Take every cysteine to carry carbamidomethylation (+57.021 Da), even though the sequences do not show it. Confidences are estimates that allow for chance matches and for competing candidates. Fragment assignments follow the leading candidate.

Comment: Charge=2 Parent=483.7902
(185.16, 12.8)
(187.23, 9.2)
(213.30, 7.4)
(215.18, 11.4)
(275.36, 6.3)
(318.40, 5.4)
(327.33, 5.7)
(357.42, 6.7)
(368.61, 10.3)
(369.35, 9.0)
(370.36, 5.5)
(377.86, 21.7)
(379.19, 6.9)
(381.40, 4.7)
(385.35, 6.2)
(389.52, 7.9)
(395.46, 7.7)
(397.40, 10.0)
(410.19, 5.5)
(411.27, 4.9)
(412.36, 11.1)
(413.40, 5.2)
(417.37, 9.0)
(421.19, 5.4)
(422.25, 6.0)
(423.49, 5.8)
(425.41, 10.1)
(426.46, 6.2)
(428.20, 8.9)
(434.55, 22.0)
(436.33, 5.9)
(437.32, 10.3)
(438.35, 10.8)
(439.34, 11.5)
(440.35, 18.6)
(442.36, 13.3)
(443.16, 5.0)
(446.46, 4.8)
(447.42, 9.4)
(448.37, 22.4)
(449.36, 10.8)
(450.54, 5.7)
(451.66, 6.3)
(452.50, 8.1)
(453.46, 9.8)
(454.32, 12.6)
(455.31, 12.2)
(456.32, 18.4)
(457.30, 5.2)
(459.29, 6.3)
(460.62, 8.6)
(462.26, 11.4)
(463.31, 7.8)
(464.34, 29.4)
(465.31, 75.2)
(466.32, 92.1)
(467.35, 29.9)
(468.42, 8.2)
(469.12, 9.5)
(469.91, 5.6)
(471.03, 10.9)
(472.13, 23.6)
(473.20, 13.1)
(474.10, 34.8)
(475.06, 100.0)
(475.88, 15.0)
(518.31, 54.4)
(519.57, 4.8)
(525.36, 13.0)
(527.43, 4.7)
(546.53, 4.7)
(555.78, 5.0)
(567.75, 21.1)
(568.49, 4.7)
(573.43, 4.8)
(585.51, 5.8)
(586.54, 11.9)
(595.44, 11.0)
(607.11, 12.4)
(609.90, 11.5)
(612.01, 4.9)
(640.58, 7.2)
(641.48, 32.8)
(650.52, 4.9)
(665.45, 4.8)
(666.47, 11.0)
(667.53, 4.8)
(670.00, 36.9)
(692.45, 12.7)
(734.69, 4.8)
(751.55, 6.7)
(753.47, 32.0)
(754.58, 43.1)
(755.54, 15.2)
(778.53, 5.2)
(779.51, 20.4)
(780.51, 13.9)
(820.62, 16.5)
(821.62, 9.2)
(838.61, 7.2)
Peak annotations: 275.36 y2 +KK | 412.36 y3 +H | 525.36 y4 +I | 640.58 y5 +D | 754.58 y6 +N | 377.86 y6++ | 434.55 y7++ +L | 213.30 b2 +VL | 327.33 b3 +N | 442.36 b4 +D | 692.45 b6 +IH | 820.62 b7 +K | 185.16 a2 | 425.41 b4-NH3 or y7-H2O++ | 475.06 precursor-H2O++ | 443.16 b4 M+1 | 755.54 y6 M+1 | 821.62 b7 M+1
Top hit: VLNDIHKK
Chance of being right: 99%
Elemental formula: C43H75N13O12; Mass error: +0.0 ppm; Share of listed intensity explained: 24%; Backbone bonds with an ion: 7 of 7; Source protein: Dystroglycan 1 (DAG1, Q14118); Residues: 619-626; Observed mass: 965.566 Da; Specificity: one end was not made by the enzyme

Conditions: Organism of origin: Homo sapiens. Protein digestion was performed with trypsin. The fragmentation method was CID. Fragment masses are of low resolution, good to about 0.5 m/z.